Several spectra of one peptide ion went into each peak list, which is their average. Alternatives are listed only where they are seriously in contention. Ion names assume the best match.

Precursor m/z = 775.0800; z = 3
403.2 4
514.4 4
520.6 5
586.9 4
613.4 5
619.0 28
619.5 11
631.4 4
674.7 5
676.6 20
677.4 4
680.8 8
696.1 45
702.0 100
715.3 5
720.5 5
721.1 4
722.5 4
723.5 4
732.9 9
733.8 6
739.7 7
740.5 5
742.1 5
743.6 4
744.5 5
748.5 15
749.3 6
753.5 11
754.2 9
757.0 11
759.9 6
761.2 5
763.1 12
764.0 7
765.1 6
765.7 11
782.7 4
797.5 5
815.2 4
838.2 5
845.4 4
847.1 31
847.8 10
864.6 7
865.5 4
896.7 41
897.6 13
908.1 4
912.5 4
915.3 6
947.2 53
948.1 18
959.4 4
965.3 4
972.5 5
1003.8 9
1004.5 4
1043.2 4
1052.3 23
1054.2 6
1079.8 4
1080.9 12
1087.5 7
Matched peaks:
797.5,y6
912.5,y7
619.0,y10++
676.6,y11++
732.9,y12++
847.1,y14++
896.7,y15++
947.2,y16++
1003.8,y17++
1052.3,y18++
702.0,y18+++
1080.9,y19++
631.4,b6
972.5,b9
1087.5,b10
Best candidate: YGPLTVEVIDPVKDYVQLM[+15.9949]K
Assignment confidence: almost certain
Modified residues: oxidation on M19 | Source protein: Phosphoglucomutase (SPBC32F12.10, O74374) | Taxon: Schizosaccharomyces pombe | Stretches of unproven order: E7-V8, P11-K13, Y15-K20

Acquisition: The sample derives from Schizosaccharomyces pombe. MS2 fragmentation method: CID. Expect fragment mass errors of up to 0.5 m/z.